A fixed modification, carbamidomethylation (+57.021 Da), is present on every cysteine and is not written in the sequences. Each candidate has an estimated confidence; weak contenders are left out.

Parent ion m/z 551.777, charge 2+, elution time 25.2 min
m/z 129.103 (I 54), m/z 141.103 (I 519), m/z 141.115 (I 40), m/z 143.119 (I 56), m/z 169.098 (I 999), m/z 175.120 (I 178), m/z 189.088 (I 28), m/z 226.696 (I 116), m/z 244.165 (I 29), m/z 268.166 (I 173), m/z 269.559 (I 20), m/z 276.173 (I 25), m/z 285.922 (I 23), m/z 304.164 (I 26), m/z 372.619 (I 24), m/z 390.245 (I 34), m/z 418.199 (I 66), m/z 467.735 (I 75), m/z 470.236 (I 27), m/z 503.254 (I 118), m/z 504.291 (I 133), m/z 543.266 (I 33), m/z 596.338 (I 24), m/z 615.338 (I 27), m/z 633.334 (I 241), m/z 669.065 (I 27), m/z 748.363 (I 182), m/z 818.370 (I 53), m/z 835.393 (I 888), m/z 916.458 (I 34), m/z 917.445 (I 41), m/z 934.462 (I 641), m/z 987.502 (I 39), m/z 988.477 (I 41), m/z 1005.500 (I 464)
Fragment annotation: y1 +R at 175.120 | y3 +SK at 390.245 | y4 +N at 504.291 | y5 +E at 633.334 | y6 +D at 748.363 | y7 +S at 835.393 | y7++ at 418.199 | y8 +V at 934.462 | y8++ at 467.735 | y9 +A at 1005.500 | y9++ at 503.254 | b2 +PA at 169.098 | b3 +V at 268.166 | y7-NH3 at 818.370 | y8-H2O at 916.458 | y9-NH3 at 988.477 | a2 at 141.103 | parent-NH3++ at 543.266
Call: PAVSDENSKR, 99%
Modified residues: none
Theoretical neutral mass: 1101.5415 Da
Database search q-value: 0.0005
Species: Homo sapiens
Order taken from the database: S8-K9

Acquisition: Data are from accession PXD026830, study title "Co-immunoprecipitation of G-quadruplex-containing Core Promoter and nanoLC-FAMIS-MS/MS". The biological material was derived from Homo sapiens. Conditions of this sample: strain: HEK293T; material: nuclear extract; extract: pull-down with biotinylated G4-containing core promoter DNA; treatment: vehicle (DMSO). Digest: trypsin. Instrument and fragmentation method: Orbitrap Exploris 480, HCD.